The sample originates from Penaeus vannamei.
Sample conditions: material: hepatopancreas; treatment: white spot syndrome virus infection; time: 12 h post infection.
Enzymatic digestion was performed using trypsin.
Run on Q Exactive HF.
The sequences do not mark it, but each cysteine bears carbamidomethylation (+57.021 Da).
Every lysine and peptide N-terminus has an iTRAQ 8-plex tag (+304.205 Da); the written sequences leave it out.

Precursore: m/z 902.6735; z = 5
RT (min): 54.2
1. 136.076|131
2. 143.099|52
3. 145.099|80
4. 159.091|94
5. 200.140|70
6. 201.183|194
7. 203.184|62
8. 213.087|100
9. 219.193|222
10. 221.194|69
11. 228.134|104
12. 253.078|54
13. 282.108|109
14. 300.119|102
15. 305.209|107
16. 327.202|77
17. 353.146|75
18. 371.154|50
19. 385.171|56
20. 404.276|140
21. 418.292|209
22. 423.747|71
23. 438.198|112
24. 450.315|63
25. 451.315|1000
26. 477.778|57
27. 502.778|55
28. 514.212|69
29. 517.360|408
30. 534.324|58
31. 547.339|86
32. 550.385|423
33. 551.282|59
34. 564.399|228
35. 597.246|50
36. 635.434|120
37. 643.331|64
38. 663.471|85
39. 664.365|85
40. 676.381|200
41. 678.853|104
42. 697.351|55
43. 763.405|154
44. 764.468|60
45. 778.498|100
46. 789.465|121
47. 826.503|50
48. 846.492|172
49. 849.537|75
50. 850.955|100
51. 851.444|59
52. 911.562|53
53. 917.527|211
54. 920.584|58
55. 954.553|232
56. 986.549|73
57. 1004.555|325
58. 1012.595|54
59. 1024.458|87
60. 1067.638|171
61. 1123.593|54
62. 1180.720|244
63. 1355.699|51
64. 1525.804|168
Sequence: LEELGASPDSAVNIVPLEDFGGHHPDPNLTYAADLVK (90%)
Mods: only the fixed ones; Molecular formula: C188[13C]14H314N50[15N]2O64; Precursor error: -0.3 ppm; Backbone bonds with an ion: 14 of 36; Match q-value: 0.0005; Termini: one end was not made by the enzyme; Residues whose order the peaks leave open: P8-V15, P16-Y31
Peaks accounted for: 136.076 imm Y, 200.140 int. NI-CO, 213.087 int. PD, 228.134 int. NI, 282.108 int. SPD-H2O, 300.119 int. SPD, 327.202 int. VNI, 371.154 int. ASPD, 418.292 b1, 451.315 y1, 547.339 b2, 550.385 y2, 663.471 y3, 676.381 b3, 778.498 y4, 789.465 b4, 846.492 b5, 849.537 y5, 917.527 b6, 920.584 y6, 986.549 b7-H2O, 1004.555 b7, 1355.699 y22(2+)